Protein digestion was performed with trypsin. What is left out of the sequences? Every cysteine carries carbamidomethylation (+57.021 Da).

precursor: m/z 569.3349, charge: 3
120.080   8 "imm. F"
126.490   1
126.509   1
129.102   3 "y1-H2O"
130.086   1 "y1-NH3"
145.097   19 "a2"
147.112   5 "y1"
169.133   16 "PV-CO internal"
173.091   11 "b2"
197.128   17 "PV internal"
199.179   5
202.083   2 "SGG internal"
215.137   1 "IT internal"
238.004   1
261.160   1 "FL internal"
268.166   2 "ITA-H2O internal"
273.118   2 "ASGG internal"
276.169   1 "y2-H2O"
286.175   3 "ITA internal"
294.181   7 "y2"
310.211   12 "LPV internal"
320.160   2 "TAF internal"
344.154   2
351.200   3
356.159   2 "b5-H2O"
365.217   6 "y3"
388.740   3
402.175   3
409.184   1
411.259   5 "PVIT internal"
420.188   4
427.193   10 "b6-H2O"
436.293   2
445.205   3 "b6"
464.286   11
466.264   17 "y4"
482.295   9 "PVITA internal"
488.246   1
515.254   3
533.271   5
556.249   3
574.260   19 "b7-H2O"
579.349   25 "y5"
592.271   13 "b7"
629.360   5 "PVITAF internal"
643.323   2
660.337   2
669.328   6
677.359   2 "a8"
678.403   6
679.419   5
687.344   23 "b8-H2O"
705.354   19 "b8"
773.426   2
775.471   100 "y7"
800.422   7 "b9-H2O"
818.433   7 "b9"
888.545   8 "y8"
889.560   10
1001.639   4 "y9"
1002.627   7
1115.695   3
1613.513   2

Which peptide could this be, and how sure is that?
TASGGAFLILPVITAFK
Certainty: 99%
Lower-ranked matches: nothing close